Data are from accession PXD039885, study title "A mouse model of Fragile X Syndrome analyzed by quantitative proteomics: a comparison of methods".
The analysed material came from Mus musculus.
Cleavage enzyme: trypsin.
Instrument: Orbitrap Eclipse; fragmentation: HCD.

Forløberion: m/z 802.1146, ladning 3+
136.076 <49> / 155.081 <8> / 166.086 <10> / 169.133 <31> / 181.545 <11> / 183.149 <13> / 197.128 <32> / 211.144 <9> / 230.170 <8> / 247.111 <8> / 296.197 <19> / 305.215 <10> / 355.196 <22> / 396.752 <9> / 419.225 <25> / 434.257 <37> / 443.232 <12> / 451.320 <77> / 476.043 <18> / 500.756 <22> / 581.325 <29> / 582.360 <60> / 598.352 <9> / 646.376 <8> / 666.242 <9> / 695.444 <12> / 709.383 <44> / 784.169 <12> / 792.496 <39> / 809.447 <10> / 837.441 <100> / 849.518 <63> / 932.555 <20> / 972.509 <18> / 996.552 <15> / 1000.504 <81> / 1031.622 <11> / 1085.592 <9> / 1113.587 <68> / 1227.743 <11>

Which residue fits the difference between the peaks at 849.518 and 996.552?
Gap of 147.034 observed, consistent with residue mass 147.035 for methionine (M) with oxidation.

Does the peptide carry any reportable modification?
Yes, as follows: a TMTpro tag on the N-terminus, oxidation on M10 and a TMTpro tag on K15.

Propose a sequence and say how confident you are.
[TMTpro]-EFQQYLPVVM[Oxidation]GPLMK[TMTpro] (confident)

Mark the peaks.
imm(Y) 136.076
int. GP 155.081
int. PV-CO 169.133
int. LP-CO 183.149
int. PV 197.128
int. LP 211.144
int. VM[Oxidation] 247.111
int. PVV 296.197
intact tag 305.215
y4 2+ 396.752
b1 434.257
int. PVVM[Oxidation] 443.232
y1 451.320
b2 581.325
y2 582.360
y9 2+ 646.376
y3 695.444
b3 709.383
y4 792.496
a4 809.447
b4 837.441
y5 849.518
y6-CH4SO 932.555
a5 972.509
y6 996.552
b5 1000.504
y7-CH4SO 1031.622
a6 1085.592
b6 1113.587
y9-CH4SO 1227.743

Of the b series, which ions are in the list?
b1, b2, b3, b4, b5 and b6.

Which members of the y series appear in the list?
y1, y2, y3, y4, y5, y6 and y9.